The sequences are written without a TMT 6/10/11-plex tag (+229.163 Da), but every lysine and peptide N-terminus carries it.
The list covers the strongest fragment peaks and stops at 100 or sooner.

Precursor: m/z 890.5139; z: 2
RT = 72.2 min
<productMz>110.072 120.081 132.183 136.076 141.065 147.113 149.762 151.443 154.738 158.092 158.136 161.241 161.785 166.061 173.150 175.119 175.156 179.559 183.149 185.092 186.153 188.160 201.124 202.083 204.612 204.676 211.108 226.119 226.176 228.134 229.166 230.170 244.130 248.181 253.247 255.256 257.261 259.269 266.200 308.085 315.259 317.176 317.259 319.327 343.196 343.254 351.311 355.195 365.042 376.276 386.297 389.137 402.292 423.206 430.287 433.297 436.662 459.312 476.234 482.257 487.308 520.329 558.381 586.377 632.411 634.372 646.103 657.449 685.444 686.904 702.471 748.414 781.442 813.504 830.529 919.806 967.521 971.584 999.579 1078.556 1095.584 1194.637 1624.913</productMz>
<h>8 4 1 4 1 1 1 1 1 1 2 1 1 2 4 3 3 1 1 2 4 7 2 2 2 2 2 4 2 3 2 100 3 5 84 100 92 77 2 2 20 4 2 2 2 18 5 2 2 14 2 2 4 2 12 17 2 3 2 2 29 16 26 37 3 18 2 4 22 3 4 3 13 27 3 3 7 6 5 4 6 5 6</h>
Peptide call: ISGVVQWFNSGK - 0.99
Molecular formula: C77[13C]8H132N18[15N]2O21
Mass error: +2.7 ppm
Share of listed intensity explained: 47%
Cleavages seen: 11 of 11
Source protein: Uncharacterized protein (KIW84_043047, A0A9D4XEL4)
Position in protein: 6-17
Assigned peaks:
230.170  tag ion
586.377  b4
487.308  b3
813.504  b6
558.381  a4
685.444  b5
315.259  a1
343.254  b1
634.372  y4
433.297  y2
520.329  y3
376.276  y1
781.442  y5
430.287  b2
967.521  y6
1095.584  y7
971.584  a7
1194.637  y8
999.579  b7
657.449  a5
402.292  a2
1078.556  y7-NH3
120.081  imm(F)
226.119  int. SGV-H2O
459.312  a3
244.130  int. SGV
343.196  int. SGVV

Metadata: Sample from Lathyrus oleraceus subsp. oleraceus. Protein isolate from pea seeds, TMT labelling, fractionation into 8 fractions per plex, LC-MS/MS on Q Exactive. The sample: material: seed protein isolate. Digestion was done with trypsin. Spectra were acquired on Q Exactive.